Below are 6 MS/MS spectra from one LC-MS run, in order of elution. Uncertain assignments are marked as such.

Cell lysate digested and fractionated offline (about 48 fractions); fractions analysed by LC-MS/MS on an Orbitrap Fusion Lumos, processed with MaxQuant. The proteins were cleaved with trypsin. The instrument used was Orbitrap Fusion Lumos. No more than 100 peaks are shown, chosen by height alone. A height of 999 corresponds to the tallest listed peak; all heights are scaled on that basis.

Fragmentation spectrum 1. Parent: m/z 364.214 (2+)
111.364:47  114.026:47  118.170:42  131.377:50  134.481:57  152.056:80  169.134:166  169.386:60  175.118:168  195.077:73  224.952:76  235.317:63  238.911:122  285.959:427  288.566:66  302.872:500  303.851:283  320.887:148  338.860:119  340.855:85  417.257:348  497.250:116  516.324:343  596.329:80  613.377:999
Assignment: not identified

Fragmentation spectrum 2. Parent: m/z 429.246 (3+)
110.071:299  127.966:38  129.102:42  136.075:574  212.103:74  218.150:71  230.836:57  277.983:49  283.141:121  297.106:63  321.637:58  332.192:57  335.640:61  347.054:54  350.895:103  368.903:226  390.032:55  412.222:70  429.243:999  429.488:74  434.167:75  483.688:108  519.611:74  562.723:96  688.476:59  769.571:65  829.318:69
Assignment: unidentified

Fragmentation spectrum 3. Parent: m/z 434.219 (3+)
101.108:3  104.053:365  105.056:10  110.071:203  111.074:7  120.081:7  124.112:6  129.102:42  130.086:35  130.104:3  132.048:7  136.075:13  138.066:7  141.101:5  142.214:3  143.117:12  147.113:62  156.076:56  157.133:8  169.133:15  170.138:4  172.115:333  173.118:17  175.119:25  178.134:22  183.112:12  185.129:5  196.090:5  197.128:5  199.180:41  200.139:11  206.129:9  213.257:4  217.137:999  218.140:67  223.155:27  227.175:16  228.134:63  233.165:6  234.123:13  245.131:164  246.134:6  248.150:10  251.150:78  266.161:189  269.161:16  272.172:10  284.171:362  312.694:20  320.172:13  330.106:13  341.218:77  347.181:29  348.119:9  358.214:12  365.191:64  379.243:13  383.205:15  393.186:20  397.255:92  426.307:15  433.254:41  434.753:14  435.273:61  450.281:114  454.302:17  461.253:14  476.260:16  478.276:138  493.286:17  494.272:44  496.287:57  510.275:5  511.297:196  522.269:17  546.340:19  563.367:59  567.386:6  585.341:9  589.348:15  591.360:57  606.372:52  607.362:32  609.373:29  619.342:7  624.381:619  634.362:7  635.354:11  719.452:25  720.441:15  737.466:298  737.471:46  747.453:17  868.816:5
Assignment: unknown

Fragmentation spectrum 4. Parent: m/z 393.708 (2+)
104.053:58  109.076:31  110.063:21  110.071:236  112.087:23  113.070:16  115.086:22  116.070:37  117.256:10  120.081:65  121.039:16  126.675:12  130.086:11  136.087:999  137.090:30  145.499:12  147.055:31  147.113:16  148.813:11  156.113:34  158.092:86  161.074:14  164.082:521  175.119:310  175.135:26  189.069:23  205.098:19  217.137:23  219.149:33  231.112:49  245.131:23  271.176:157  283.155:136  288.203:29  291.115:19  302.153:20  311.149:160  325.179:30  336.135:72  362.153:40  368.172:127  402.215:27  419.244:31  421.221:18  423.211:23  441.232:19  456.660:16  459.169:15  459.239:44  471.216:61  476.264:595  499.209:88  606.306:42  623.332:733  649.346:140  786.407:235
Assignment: no reliable match

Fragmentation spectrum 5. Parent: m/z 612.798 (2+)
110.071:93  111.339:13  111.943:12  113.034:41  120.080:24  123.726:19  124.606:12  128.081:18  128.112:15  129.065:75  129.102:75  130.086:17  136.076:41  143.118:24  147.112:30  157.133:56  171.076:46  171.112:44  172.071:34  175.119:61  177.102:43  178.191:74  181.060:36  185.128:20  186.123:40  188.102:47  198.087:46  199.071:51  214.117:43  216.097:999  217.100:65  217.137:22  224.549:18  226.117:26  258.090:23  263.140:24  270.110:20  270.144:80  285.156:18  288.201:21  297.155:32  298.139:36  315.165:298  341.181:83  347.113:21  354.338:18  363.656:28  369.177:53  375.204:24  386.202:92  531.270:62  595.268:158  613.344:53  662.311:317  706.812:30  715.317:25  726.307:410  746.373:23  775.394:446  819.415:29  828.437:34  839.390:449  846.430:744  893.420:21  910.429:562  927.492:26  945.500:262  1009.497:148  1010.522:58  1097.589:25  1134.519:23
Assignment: TNVALMC(cam)M(ox)LR
Probability correct: 98%
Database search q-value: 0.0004; Stretches of unproven order: T1-N2, C7-M8
Labelled peaks:
175.119,y1 +R
288.201,y2 +L
595.268,y4 +C(cam)M(ox)
726.307,y5 +M
363.656,y5(2+)
839.390,y6 +L
910.429,y7 +A
1009.497,y8 +V
216.097,b2 +TN
315.165,b3 +V
386.202,b4 +A
531.270,y4-CH4SO
662.311,y5-CH4SO
775.394,y6-CH4SO
846.430,y7-CH4SO
945.500,y8-CH4SO
198.087,b2-H2O
199.071,b2-NH3
297.155,b3-H2O
298.139,b3-NH3
369.177,b4-NH3
188.102,a2
143.118,internal VA-CO
157.133,internal AL-CO
171.112,internal VA
185.128,internal AL
186.123,internal NV-CO
214.117,internal NV
285.156,internal NVA
217.100,b2 M+1

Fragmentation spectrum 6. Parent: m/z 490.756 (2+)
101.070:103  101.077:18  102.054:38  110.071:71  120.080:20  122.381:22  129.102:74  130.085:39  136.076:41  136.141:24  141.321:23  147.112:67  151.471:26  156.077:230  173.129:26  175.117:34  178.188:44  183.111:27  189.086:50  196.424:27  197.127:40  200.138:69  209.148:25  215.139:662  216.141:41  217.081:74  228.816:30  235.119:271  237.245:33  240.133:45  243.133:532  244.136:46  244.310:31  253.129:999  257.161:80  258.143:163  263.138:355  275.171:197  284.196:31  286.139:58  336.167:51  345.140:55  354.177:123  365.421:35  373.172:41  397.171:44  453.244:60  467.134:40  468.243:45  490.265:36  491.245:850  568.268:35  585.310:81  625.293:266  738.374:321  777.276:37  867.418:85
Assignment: LEIGTEYR
Probability correct: 80%
Labelled peaks:
175.117,y1 +R
568.268,y4 +TEY
625.293,y5 +G
738.374,y6 +I
867.418,y7 +E
243.133,b2 +LE
215.139,a2
102.054,imm(E)
136.076,imm(Y)
216.141,a2 M+1
244.136,b2 M+1